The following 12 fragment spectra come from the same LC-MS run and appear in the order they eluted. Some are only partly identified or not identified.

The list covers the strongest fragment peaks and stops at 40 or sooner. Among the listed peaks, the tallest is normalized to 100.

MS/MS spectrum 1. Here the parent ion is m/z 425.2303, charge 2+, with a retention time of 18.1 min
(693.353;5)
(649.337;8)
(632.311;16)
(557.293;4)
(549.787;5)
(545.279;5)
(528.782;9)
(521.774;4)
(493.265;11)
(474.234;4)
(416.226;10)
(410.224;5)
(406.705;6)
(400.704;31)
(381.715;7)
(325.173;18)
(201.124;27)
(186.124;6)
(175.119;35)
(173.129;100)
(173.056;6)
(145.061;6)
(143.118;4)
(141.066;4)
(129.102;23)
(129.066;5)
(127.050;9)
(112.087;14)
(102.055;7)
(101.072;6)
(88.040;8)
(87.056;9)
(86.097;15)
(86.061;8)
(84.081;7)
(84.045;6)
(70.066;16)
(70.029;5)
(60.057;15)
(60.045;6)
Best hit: SLSSSGRR
Match probability: 0.50
Labelled peaks: 173.129 a_2; 175.119 y_1; 201.124 b_2; 325.173 y_6²⁺; 632.311 y_6-NH3; 86.097 L/I immonium; 112.087 R-NH3 immonium; 416.226 parent-H2O²⁺; 127.050 SG-H2O internal; 649.337 y_6; 381.715 y_7²⁺; 60.045 a_1; 145.061 SG internal; 545.279 y_5-NH3

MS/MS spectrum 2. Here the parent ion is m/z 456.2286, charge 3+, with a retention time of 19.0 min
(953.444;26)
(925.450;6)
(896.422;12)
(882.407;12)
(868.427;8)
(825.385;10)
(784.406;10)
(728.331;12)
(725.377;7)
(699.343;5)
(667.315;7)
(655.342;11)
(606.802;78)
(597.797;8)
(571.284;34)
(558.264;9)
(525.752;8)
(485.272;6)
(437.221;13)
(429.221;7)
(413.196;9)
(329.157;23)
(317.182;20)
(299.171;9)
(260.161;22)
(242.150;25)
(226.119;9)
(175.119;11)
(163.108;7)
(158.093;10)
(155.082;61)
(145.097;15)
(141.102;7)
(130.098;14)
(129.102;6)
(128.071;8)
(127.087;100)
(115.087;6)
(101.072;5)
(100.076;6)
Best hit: GPAGERGSP[Oxidation]GPAGP[Oxidation]K
Match probability: 0.65
Labelled peaks: 127.087 a_2; 606.802 y_13²⁺; 155.082 b_2; 571.284 y_12²⁺; 242.150 y_2-H2O; 260.161 y_2; 317.182 y_3; 437.221 y_14³⁺; 882.407 b_10; 655.342 y_7; 825.385 b_9; 413.196 b_9²⁺; 226.119 b_3; 299.171 y_3-H2O; 525.752 b_12²⁺; 597.797 y_13-H2O²⁺; 485.272 y_5; 129.102 y_1-H2O

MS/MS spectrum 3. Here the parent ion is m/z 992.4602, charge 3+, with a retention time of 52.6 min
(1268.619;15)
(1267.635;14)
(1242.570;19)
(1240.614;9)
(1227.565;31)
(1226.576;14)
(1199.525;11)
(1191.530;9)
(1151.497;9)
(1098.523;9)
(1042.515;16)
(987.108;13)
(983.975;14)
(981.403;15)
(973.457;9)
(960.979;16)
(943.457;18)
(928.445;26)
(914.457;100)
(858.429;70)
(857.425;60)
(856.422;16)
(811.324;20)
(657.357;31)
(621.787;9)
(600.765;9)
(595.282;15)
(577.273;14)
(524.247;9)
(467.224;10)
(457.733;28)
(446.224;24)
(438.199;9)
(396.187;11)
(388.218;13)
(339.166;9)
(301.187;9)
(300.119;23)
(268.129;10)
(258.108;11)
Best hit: GPP[Oxidation]GAAGAP[Oxidation]GPQGFQGPAGEP[Oxidation]GEP[Oxidation]GQTGP[Oxidation]AGAR
Match probability: 0.30
Labelled peaks: 1242.570 y_13; 943.457 y_10; 595.282 b_8; 577.273 b_8-H2O; 396.187 b_5; 268.129 b_3; 467.224 b_6; 524.247 b_7; 621.787 y_13²⁺

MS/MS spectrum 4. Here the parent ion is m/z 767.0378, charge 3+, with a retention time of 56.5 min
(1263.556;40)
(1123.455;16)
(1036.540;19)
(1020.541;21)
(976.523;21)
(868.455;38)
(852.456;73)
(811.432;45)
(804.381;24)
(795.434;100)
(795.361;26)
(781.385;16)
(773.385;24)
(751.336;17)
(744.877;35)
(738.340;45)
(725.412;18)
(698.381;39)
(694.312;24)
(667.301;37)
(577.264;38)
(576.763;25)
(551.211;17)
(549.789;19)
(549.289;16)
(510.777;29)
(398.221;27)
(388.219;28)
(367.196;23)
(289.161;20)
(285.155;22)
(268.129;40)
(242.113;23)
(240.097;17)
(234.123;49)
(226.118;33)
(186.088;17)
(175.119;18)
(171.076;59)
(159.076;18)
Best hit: GEGGPP[Oxidation]GVAGP[Oxidation]P[Oxidation]GGSGPAGPP[Oxidation]GPQGVK
Match probability: 0.25
Runners-up: GEGGPP[Oxidation]GVAGPP[Oxidation]GGSGP[Oxidation]AGPP[Oxidation]GPQGVK, 0.10
The fragments leave the site open.
Labelled peaks (best match): 795.434 y_8; 852.456 y_9; 738.340 b_9; 268.129 GPP[Oxidation] internal; 698.381 y_7; 667.301 b_8; 226.118 GPA internal; 510.777 y_11²⁺; 398.221 y_8²⁺; 795.361 b_10; 367.196 PP[Oxidation]GV internal; 242.113 AGP[Oxidation] internal; 285.155 QGV internal; 1020.541 y_11; 159.076 a_2; 781.385 y_18²⁺

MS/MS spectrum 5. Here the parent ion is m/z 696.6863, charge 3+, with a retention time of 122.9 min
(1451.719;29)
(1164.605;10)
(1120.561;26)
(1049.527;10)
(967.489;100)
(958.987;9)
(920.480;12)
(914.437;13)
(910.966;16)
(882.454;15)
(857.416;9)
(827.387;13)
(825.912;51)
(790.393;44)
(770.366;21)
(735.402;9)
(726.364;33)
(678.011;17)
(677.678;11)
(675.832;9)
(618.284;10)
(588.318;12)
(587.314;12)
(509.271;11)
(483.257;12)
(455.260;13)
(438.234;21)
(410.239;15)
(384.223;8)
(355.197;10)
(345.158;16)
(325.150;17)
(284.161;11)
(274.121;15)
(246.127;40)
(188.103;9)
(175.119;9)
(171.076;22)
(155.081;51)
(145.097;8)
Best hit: GPP[Oxidation]GLAGAP[Oxidation]GLRGGAGPP[Oxidation]GP[Oxidation]EGGK
Match probability: 0.20
Runners-up: GPP[Oxidation]GLAGAP[Oxidation]GLRGGAGP[Oxidation]P[Oxidation]GPEGGK, 0.20
The fragments leave the site open.
Labelled peaks (best match): 967.489 y_22²⁺; 825.912 y_19²⁺; 155.081 b_2; 790.393 y_18²⁺; 726.364 y_16²⁺; 1451.719 y_16; 171.076 P[Oxidation]G internal; 770.366 y_8; 438.234 b_5; 678.011 y_23³⁺ isotope; 325.150 b_4; 910.966 y_21²⁺; 410.239 a_5; 882.454 y_20²⁺; 827.387 y_9; 483.257 P[Oxidation]GLAGA internal; 920.480 b_11; 509.271 b_6; 284.161 P[Oxidation]GL internal; 677.678 y_23³⁺; 355.197 P[Oxidation]GLA internal

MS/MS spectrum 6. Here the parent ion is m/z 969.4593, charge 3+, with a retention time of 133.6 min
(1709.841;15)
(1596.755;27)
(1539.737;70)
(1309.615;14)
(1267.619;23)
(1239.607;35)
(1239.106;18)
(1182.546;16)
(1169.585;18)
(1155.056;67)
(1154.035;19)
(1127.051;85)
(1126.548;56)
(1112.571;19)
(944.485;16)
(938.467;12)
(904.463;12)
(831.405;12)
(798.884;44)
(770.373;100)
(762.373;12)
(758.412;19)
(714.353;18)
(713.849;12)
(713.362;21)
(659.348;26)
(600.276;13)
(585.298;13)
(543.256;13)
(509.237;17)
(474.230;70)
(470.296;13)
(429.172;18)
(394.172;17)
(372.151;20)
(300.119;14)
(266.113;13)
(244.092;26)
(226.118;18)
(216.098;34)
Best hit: GEQGP[Oxidation]P[Oxidation]GPP[Oxidation]GFQGLP[Oxidation]GP[Oxidation]SGPAGEVGKP[Oxidation]GER
Match probability: 0.35
Labelled peaks: 770.373 y_16²⁺; 1127.051 y_23²⁺ isotope; 1539.737 y_16; 474.230 y_4; 1155.056 y_24²⁺; 1126.548 y_23²⁺; 659.348 y_6; 372.151 b_4; 758.412 y_7; 1112.571 y_11; 1169.585 y_12; 714.353 y_15²⁺ isotope; 226.118 GPA internal; 944.485 y_9; 1709.841 y_18; 300.119 P[Oxidation]GE internal; 585.298 y_12²⁺; 600.276 PP[Oxidation]GFQG internal; 543.256 PP[Oxidation]GFQ internal; 713.849 y_15²⁺

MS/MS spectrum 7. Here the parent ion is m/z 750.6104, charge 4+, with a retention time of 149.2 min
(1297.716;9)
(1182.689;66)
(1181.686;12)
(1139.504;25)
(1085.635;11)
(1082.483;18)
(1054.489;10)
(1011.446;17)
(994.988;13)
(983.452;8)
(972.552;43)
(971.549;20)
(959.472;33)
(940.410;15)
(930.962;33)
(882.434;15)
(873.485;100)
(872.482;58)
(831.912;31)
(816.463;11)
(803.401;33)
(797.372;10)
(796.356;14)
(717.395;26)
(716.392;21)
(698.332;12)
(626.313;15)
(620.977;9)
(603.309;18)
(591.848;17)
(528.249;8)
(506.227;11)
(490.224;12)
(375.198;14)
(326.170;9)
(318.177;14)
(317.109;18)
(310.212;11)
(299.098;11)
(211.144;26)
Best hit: GERGPP[Oxidation]GESGAAGPTGPIGSRGPSGPP[Oxidation]GPDGNK
Match probability: 0.30
Labelled peaks: 930.962 y_20²⁺; 959.472 y_21²⁺; 803.401 y_17²⁺; 831.912 y_18²⁺; 1139.504 b_13; 1082.483 b_12; 1011.446 b_11; 882.434 y_19²⁺; 626.313 y_13²⁺; 940.410 b_10; 318.177 y_3; 796.356 b_8; 994.988 y_22²⁺; 698.332 y_15²⁺; 506.227 b_11²⁺; 797.372 y_8; 1054.489 a_12; 620.977 y_20³⁺; 983.452 a_11

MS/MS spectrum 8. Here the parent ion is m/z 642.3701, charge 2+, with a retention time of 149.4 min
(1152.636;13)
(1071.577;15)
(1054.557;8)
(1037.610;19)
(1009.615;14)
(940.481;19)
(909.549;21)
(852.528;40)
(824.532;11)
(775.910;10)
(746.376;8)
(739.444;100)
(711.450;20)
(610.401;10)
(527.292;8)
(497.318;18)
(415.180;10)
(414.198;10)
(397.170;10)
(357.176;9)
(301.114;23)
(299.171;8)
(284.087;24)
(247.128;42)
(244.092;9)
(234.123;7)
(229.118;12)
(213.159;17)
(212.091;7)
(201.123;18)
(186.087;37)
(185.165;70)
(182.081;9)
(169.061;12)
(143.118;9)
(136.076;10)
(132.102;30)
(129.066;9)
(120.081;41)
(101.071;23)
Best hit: VIQRLEIGQDL
Match probability: 0.99
Formula: C56H98N16O18
Calculated mass: 1282.7245 Da
Share of listed intensity explained: 75%
Cleavages seen: 8 of 10
Protein match: Collagen alpha-3(VI) chain (COL6A3, P12111)
Stretches of unproven order: V1-I2, Q3-R4
Labelled peaks: 739.444 b_6; 185.165 a_2; 247.128 y_2; 852.528 b_7; 186.087 GQ internal; 132.102 y_1; 301.114 GQD internal; 101.071 Q immonium; 909.549 b_8; 711.450 a_6; 1037.610 b_9; 497.318 b_4; 213.159 b_2; 1071.577 y_9; 1009.615 a_9; 1152.636 b_10; 229.118 y_2-H2O; 824.532 a_7; 415.180 y_4-NH3; 610.401 b_5; 414.198 y_4-H2O; 244.092 QD internal; 357.176 y_3-H2O; 1054.557 y_9-NH3; 527.292 QRLE internal; 299.171 IGQ internal

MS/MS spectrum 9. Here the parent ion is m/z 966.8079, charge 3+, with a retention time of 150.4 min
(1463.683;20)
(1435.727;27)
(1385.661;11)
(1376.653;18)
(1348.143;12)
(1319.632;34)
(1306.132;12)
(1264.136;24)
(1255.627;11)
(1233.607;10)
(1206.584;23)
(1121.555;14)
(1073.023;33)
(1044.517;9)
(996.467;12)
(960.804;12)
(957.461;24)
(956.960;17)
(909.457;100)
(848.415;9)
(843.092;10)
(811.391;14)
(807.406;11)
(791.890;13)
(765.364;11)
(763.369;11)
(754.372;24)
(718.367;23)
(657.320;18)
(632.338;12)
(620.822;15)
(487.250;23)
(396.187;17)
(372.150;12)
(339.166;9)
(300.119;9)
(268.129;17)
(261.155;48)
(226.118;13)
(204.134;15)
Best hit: GDAGAP[Oxidation]GERGPP[Oxidation]GLAGAP[Oxidation]GLRGGAGPP[Oxidation]GPEGGK
Match probability: 0.35
Labelled peaks: 909.457 y_31³⁺; 261.155 y_3; 1319.632 b_30²⁺; 1073.023 b_25²⁺; 1435.727 y_16; 1264.136 y_28²⁺; 754.372 y_8; 1206.584 b_28²⁺; 487.250 y_5; 718.367 y_16²⁺; 1463.683 b_17; 657.320 y_7; 1376.653 b_32²⁺; 268.129 GPP[Oxidation] internal; 204.134 y_2; 1121.555 b_26²⁺; 811.391 y_9; 226.118 AGP internal; 996.467 y_12; 960.804 parent-H2O³⁺; 372.150 b_5; 1348.143 b_31²⁺; 1255.627 y_28-NH3²⁺; 1044.517 b_24²⁺; 339.166 AGPP[Oxidation] internal; 300.119 P[Oxidation]GE internal

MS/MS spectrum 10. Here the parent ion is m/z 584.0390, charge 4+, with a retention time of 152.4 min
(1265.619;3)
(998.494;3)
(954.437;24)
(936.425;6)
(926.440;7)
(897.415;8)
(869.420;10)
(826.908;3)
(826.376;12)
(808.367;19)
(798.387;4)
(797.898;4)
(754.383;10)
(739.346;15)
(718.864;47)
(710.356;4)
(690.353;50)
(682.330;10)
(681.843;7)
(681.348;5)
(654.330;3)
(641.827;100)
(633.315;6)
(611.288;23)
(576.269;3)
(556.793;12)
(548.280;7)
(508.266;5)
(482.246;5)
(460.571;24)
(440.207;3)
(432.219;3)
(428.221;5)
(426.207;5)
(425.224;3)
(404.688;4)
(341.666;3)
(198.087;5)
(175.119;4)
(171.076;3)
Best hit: RGPNGEAGSAGPP[Oxidation]GPP[Oxidation]GLRGSP[Oxidation]GSR
Match probability: 0.75
Labelled peaks: 641.827 y_13²⁺; 690.353 y_14²⁺; 718.864 y_15²⁺; 460.571 y_14³⁺; 954.437 b_11; 611.288 b_6; 808.367 b_9-H2O; 739.346 b_8; 826.376 b_9; 556.793 y_11²⁺; 754.383 y_16²⁺; 682.330 b_7; 869.420 a_10; 897.415 b_10; 548.280 y_11-NH3²⁺; 681.843 y_14-NH3²⁺; 926.440 a_11; 633.315 y_13-NH3²⁺; 936.425 b_11-H2O; 482.246 b_5; 428.221 y_13³⁺; 681.348 y_14-H2O²⁺; 508.266 y_10²⁺; 710.356 y_15-NH3²⁺; 798.387 a_9; 404.688 b_9-H2O²⁺; 175.119 y_1; 797.898 y_17²⁺; 998.494 y_10-NH3; 171.076 P[Oxidation]G internal; 576.269 y_6; 432.219 y_4; 654.330 a_7; 1265.619 y_13-NH3; 440.207 b_10-H2O²⁺; 425.224 b_4; 341.666 b_7²⁺

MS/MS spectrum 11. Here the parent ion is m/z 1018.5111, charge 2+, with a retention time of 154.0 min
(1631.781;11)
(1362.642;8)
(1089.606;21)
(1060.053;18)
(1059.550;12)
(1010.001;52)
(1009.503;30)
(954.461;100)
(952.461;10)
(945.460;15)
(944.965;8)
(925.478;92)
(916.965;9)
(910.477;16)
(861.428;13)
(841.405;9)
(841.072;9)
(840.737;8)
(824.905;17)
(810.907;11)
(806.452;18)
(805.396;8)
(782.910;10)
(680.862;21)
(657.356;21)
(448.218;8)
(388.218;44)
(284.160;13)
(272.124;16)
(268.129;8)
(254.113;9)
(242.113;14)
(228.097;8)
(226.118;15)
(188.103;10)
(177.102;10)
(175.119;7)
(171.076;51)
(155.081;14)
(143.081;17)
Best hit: GEP[Oxidation]GPRGERGEAGIP[Oxidation]GVP[Oxidation]GAK
Match probability: 0.35
Labelled peaks: 925.478 y_19²⁺; 1010.001 parent-NH3²⁺; 171.076 P[Oxidation]G internal; 388.218 y_4; 1009.503 parent-H2O²⁺; 657.356 y_7; 824.905 b_17²⁺; 143.081 P[Oxidation]G-CO internal; 272.124 a_3; 945.460 b_20²⁺; 155.081 GP internal; 242.113 P[Oxidation]GA internal; 284.160 GIP[Oxidation] internal; 1631.781 b_17-NH3; 782.910 y_16-H2O²⁺; 952.461 b_9; 916.965 y_19-NH3²⁺; 268.129 P[Oxidation]GP internal; 1362.642 b_14-NH3

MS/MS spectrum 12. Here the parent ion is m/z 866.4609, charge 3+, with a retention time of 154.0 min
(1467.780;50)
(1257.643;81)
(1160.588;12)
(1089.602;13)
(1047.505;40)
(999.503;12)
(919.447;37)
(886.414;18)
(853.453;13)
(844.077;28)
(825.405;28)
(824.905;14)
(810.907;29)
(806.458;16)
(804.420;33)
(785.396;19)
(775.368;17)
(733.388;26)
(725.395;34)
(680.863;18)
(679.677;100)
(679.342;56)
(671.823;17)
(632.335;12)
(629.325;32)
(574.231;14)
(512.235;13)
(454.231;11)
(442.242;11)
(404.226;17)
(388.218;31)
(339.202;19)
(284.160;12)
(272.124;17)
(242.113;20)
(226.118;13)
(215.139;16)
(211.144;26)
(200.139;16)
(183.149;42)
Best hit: EAN[Deamidated]LTSSVTILPLPLQN[Deamidated]ATVEAGTR
Match probability: 0.85
Formula: C112H189N29O41
Calculated mass: 2596.3596 Da
Share of listed intensity explained: 51%
Cleavages seen: 9 of 24
Protein match: Azurocidin (AZU1, P20160)
Stretches of unproven order: E1-L11, P12-L13, V20-E21, A22-R25
Labelled peaks: 1257.643 y_12; 1467.780 y_14; 183.149 LP-CO internal; 1047.505 y_10; 919.447 y_9; 725.395 y_14-H2O²⁺; 804.420 y_8; 629.325 y_12²⁺; 211.144 LP internal; 733.388 y_7; 339.202 PLQ internal; 886.414 b_9-H2O; 404.226 y_4; 215.139 LT internal; 512.235 b_5-H2O; 1160.588 y_11; 632.335 y_6; 999.503 b_10-H2O; 454.231 PLQN[Deamidated] internal

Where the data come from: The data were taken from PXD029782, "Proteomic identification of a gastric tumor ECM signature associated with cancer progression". Sample from Homo sapiens. Tissue fragments decellularized (hypotonic buffer, 0.1% SDS, DNase); ECM homogenized in urea, reduced with DTT, alkylated with iodoacetamide, digested with PNGaseF and trypsin/Lys-C; label-free nanoLC-MS/MS on Ultimate 3000 with Q Exactive. The proteins underwent trypsin digestion. Tandem mass spectra were obtained on Q Exactive by means of HCD fragmentation.